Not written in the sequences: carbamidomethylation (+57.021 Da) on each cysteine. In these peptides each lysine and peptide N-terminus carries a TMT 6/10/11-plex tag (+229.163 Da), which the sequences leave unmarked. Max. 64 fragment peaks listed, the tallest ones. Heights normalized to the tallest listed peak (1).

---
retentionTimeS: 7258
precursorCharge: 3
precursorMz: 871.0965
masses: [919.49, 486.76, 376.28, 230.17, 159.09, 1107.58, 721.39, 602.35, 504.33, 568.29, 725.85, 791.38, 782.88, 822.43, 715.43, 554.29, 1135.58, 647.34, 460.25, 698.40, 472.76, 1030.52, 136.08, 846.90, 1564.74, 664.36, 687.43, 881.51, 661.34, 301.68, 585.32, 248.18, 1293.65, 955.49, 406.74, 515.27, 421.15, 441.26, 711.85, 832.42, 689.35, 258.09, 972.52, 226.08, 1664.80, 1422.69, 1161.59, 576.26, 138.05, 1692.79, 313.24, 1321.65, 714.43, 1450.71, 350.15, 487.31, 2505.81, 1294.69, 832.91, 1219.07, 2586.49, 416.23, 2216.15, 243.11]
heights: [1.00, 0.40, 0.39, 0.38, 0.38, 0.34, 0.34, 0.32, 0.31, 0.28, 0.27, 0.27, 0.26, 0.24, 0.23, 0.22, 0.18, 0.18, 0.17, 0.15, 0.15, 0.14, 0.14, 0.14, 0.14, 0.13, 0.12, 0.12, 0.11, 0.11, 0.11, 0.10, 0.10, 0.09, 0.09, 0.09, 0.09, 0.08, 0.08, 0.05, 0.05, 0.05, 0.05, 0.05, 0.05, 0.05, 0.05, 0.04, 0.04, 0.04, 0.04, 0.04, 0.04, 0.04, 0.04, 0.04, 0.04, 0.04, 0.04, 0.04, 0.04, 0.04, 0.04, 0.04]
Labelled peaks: y1 +K = 376.28, y2 +Q = 504.33, y3 +C = 664.36, y4 +G = 721.39, y5 +T = 822.43, y6 +P = 919.49, y6²⁺ = 460.25, y8 +NQ = 1161.59, b3 +RSE = 602.35, b3²⁺ = 301.68, b4 +I = 715.43, b5²⁺ +P = 406.74, b6 +C = 972.52, b6²⁺ = 486.76, b7 +Y = 1135.58, b7²⁺ = 568.29, b8 +W = 1321.65, b8²⁺ = 661.34, b9 +E = 1450.71, b9²⁺ = 725.85, b10 +N = 1564.74, b10²⁺ = 782.88, b11 +Q = 1692.79, b11²⁺ = 846.90, y2-NH3 = 487.31, y3-NH3 = 647.34, y7-NH3 = 1030.52, y7-H2O²⁺ = 515.27, b3-NH3 = 585.32, b4-NH3 = 698.40, b6-NH3 = 955.49, a4 = 687.43, a7 = 1107.58, a8 = 1293.65, a11 = 1664.80, NQ internal = 243.11, PC internal = 258.09, YW internal = 350.15, PCY internal = 421.15, Y immonium = 136.08, W immonium = 159.09, intact tag = 230.17
Potential peptides:
1. RSEIPCYWENQPTGCQK [very strong, 99%]
Modified residues: only the fixed ones
Chemical formula: C107[13C]8H177N29[15N]2O34S2
Mass error: -1.8 ppm
Matched intensity: 83%
Bond coverage: 14 of 16
Neutral mass: 2610.268 Da
Residues whose order the peaks leave open: R1-E3

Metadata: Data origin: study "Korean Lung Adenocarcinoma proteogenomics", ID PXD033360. Source species: Homo sapiens. Conditions of this sample: material: lung tissue; clinical group: never-smoker lung adenocarcinoma without EGFR or ALK alteration; extract: tryptic peptides, high-pH reversed-phase fraction, global proteome; fraction: 10. The proteins had been digested by trypsin. For these measurements the instrument was Q Exactive and fragmentation was done by HCD.